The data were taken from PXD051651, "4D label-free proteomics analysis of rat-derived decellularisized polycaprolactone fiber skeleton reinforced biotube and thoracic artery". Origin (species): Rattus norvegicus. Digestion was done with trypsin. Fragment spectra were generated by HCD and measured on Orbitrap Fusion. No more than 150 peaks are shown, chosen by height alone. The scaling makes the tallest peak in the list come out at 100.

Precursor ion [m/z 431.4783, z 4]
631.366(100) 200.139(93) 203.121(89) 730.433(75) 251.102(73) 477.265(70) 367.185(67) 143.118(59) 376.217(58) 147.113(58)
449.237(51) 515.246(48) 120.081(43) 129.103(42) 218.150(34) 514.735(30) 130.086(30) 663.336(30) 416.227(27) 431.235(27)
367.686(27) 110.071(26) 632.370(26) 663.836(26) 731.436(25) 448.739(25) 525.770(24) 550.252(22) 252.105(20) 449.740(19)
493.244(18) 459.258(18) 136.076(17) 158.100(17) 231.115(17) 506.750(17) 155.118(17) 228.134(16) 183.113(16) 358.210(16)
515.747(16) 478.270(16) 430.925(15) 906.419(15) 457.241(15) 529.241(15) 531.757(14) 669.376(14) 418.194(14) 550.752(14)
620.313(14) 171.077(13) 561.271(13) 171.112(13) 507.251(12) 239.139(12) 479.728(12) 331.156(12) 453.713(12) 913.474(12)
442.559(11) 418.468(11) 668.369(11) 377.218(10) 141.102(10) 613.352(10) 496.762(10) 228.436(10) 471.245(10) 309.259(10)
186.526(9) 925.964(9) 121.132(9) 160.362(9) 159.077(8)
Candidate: NLGLFQHHDAITGTAK (99%)
PTMs: none
Theoretical neutral mass: 1721.8849 Da
Matched intensity: 36%
Bond coverage: 9 of 15
Species: Rattus norvegicus
Observed mass: 1721.884 Da
Peak identities: H immonium at 110.07, F immonium at 120.08, y1-H2O+ at 129.10, y1-NH3+ at 130.09, y1+ at 147.11, a2+ at 200.14, y2+ at 218.15, b2+ at 228.13, y5++ at 239.14, y4-H2O+ at 358.21, y4+ at 376.22, y4+ iso1 at 377.22, y12+++ at 442.56, y9++ at 457.24, y5-H2O+ at 459.26, y5+ at 477.27, y5+ iso1 at 478.27, y10++ at 525.77, b9++ at 531.76, int FQHH at 550.25, y12++ at 663.34, y12++ iso1 at 663.84, y9+ at 913.47